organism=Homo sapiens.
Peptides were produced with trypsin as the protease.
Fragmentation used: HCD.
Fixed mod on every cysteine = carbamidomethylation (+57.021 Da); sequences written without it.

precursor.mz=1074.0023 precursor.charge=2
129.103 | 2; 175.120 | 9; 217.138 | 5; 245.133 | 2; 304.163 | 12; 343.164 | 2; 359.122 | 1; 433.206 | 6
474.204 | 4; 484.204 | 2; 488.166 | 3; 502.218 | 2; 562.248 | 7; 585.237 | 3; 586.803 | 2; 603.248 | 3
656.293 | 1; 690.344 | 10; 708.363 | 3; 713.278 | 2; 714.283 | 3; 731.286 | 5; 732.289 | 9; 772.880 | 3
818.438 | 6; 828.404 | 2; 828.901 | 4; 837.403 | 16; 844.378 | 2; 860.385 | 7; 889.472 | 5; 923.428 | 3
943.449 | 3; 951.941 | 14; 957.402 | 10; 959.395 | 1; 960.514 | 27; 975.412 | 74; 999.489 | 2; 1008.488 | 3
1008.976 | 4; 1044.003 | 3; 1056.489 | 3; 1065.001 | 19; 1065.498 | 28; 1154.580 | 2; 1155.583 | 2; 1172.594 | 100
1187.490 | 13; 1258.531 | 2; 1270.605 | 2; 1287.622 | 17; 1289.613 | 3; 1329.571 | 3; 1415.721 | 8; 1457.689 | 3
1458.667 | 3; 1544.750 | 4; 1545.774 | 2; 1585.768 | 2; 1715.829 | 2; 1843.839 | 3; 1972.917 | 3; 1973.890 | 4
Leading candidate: MLGGDEEKDPDAAKKEEER (confidence 99%)
PTMs: none; Formula: C87H143N25O36S; Calculated monoisotopic mass: 2145.9848 Da; Share of listed intensity explained: 90%; Bonds covered: 16 of 18; Protein match: Complexin-1 (CPLX1, O14810); Organism: Homo sapiens; Order not shown by the fragments: G4-D5, P10-D11
Interpreted peaks: 175.120 -> y1, 217.138 -> a2, 245.133 -> b2, 304.163 -> y2, 343.164 -> int. LGGD, 359.122 -> int. GGDE, 433.206 -> y3, 474.204 -> b5, 502.218 -> int. DEEK, 562.248 -> y4, 585.237 -> b6-18, 586.803 -> y10(2+), 603.248 -> b6, 690.344 -> y5, 708.363 -> y12(2+), 714.283 -> b7-18, 732.289 -> b7, 772.880 -> y13(2+), 818.438 -> y6, 828.404 -> y14-18(2+), 828.901 -> y14-17(2+), 837.403 -> y14(2+), 860.385 -> b8, 889.472 -> y7, 923.428 -> y16(2+), 951.941 -> y17(2+), 957.402 -> b9-18, 960.514 -> y8, 975.412 -> b9, 999.489 -> y18-18(2+), 1008.488 -> y18(2+), 1065.001 -> p-18(2+), 1065.498 -> p-17(2+), 1154.580 -> y10-18, 1155.583 -> y10-18 isotope, 1172.594 -> y10, 1187.490 -> b11, 1258.531 -> b12, 1270.605 -> y11-17, 1287.622 -> y11, 1329.571 -> b13, 1415.721 -> y12, 1544.750 -> y13, 1585.768 -> b15, 1843.839 -> b17